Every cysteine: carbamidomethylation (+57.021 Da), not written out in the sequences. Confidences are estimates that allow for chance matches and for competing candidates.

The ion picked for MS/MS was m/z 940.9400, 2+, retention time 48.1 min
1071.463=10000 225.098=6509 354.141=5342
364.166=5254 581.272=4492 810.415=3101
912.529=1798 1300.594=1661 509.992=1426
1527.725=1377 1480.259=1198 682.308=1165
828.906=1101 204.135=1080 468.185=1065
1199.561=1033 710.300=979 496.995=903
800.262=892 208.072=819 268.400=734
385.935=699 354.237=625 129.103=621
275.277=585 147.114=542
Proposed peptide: SHEGGITKPYTCSVCGK
P(correct): 0.99
Could also be: nothing close
Formula: C78H125N23O27S2
Calculated mass: 1879.8557 Da
Mass error: +5.2 ppm
Share of listed intensity explained: 80%
Cleavages seen: 10 of 16
Protein match: Vascular endothelial zinc finger 1 (VEZF1, Q14119)
Residues: 223-239
Species: Homo sapiens
Observed mass: 1879.865 Da
Order not fixed by the main ion series: S1-H2, P9-T11, C12-V14
Annotated peaks: {"129.103": "y1-H2O", "147.114": "y1", "204.135": "y2", "225.098": "b2", "354.141": "b3", "364.166": "y3", "468.185": "b5", "581.272": "b6", "682.308": "b7", "710.300": "y6", "810.415": "b8", "1071.463": "y9", "1199.561": "y10", "1300.594": "y11", "1527.725": "y14"}

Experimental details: Species: Homo sapiens. Sample conditions: strain: HEK293T; material: cells; method: Q Exactive, data-dependent MS/MS. Proteolysis: trypsin. Fragmentation by HCD.